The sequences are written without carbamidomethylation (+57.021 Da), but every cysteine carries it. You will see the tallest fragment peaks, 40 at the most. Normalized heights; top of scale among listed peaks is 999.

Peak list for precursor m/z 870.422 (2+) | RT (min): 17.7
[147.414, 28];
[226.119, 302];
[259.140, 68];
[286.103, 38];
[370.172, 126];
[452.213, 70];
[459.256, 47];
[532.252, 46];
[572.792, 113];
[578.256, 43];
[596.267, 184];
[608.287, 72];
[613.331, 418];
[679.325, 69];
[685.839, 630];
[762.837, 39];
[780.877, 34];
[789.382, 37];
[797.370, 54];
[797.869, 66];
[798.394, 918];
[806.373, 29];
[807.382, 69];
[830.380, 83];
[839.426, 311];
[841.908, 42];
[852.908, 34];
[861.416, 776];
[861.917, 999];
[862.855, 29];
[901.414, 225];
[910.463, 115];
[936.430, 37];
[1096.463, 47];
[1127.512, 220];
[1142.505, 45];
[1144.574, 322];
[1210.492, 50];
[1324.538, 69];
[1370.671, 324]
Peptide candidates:
  GSPQPEPHAPEPGPGSAK (almost certain, 99%)
Chemical formula: C75H114N22O26
Theoretical neutral mass: 1738.8275 Da
Backbone bonds with an ion: 9 of 17
Measured neutral mass: 1738.829 Da
Residues whose order the peaks leave open: P3-Q4, P5-E6, P7-H8, P10-E11, P12-G13, P14-A17
Assignments: 459.256 -> y5 | 613.331 -> y7 | 839.426 -> y9 | 910.463 -> y10 | 1144.574 -> y12 | 572.792 -> y12 2+ | 1370.671 -> y14 | 685.839 -> y14 2+ | 798.394 -> y16 2+ | 841.908 -> y17 2+ | 370.172 -> b4 | 596.267 -> b6 | 830.380 -> b8 | 901.414 -> b9 | 1127.512 -> b11 | 797.370 -> b17 2+ | 789.382 -> y16-H2O 2+ | 578.256 -> b6-H2O | 861.416 -> prec-H2O 2+ | 226.119 -> int PQ | 452.213 -> int PQPE | 532.252 -> int PEPHA | 797.869 -> b17 2+ isotope | 861.917 -> prec-H2O 2+ isotope

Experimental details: Recorded for this sample: run type: standard. The fragments were produced by HCD. Source: synthetic peptides.